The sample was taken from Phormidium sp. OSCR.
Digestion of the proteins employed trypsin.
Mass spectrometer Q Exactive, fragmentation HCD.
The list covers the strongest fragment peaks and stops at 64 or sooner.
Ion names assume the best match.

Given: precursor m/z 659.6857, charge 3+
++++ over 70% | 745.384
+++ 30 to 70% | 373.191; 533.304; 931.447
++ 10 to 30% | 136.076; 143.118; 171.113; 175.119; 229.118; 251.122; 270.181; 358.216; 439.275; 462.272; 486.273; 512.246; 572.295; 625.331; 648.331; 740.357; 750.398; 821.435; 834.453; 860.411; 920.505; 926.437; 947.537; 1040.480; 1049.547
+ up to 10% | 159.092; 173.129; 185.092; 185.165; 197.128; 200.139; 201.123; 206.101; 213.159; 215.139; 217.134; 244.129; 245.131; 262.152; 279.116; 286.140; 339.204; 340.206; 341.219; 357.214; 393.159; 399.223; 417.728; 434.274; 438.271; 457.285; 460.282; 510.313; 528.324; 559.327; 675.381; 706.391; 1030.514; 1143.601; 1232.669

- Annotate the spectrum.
  Y immonium	136.076
int GL-CO	143.118
int GL	171.113
int TV-CO	173.129
y1	175.119
int LV-CO	185.165
int TV	201.123
int LV	213.159
int PF-CO	217.134
int PF	245.131
int VAD	286.140
int QLV	341.219
y7²⁺	373.191
int LVAD	399.223
b7²⁺	417.728
a4	434.274
b4	462.272
int LPFQ	486.273
y5	533.304
b5	559.327
y6	648.331
b6	706.391
y7	745.384
b7	834.453
y8	860.411
y9	931.447
b8	947.537
y10	1030.514
y11	1143.601
b11	1232.669

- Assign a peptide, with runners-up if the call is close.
  KYGLPFQLVADPDGTVTR, 99%